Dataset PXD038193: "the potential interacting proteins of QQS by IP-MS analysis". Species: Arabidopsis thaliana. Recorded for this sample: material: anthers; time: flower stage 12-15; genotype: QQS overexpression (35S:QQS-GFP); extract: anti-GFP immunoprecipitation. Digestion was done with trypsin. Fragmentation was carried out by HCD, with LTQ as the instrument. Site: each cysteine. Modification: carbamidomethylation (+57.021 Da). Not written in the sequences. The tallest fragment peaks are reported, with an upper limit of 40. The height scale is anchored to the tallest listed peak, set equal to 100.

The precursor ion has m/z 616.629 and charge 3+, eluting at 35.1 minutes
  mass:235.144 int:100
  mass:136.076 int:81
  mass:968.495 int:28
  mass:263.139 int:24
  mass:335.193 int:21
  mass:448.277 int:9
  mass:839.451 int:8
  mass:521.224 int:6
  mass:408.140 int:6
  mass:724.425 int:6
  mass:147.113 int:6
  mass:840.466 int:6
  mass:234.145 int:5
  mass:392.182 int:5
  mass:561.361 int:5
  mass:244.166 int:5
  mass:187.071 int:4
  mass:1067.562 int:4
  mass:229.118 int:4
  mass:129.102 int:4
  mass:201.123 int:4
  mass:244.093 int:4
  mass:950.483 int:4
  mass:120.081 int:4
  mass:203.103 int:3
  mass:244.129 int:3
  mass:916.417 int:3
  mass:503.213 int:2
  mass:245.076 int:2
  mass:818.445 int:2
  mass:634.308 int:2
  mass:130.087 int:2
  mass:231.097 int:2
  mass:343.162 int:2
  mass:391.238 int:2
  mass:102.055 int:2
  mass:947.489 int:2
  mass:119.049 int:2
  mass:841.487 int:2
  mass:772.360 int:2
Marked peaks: 772.360 (y6), 916.417 (y8 +GS), 244.093 (b3-H2O), 343.162 (b4-H2O), 244.129 (int(VSG)), 102.055 (imm. E), 120.081 (imm. F), 136.076 (imm. Y)
Best candidate: SSSVVSGLSQGSGEYFTR
Estimated confidence: 0.60
Competing matches: DEYIFECIRWKCK selected as M+1, 0.05